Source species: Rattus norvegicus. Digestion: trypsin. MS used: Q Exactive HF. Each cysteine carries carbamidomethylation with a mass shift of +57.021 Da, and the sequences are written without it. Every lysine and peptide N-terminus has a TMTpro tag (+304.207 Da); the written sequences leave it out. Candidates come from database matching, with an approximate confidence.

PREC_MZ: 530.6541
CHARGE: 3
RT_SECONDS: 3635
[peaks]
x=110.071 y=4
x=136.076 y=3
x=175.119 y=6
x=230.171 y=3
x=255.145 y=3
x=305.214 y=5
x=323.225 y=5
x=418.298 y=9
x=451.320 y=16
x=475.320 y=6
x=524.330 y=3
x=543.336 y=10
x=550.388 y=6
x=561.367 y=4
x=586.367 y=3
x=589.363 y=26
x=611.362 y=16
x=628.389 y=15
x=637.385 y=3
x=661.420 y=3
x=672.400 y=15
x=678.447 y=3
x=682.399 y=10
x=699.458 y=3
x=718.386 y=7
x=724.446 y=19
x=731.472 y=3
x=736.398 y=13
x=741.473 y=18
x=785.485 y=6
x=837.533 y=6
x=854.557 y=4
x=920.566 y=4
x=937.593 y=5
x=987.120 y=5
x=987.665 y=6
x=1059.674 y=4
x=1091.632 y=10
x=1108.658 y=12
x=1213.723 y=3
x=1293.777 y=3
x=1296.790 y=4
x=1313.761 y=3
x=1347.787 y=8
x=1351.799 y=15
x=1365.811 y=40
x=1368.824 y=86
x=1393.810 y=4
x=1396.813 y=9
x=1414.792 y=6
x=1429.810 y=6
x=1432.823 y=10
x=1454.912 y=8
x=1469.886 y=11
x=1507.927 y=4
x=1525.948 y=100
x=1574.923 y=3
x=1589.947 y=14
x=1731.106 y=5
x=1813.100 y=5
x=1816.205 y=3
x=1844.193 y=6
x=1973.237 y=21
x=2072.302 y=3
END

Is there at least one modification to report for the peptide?
Yes: oxidation on M4.

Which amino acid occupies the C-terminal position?
Residue: arginine (R).

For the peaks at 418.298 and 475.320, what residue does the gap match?
The distance between the peaks is 57.022, which fits the residue mass of glycine (G), 57.021.

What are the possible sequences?
LGNM[Oxidation]ILSLRPR
Reliability: firm
Close rivals: -

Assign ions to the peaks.
y1 175.12, y5 628.39, y6 741.47, y7 854.56, b1 418.30, b2 475.32, b3 589.36, b4 736.40, y2-NH3 255.15, y4-NH3 524.33, y5-NH3 611.36, y6-NH3 724.45, y7-NH3 837.53, y8-CH4SO 937.59, y10-CH4SO 1108.66, b4-CH4SO 672.40, b4-H2O 718.39, b5-CH4SO 785.49, a3 561.37, prec 1589.95, intact tag 305.21

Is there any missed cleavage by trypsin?
The peptide contains none.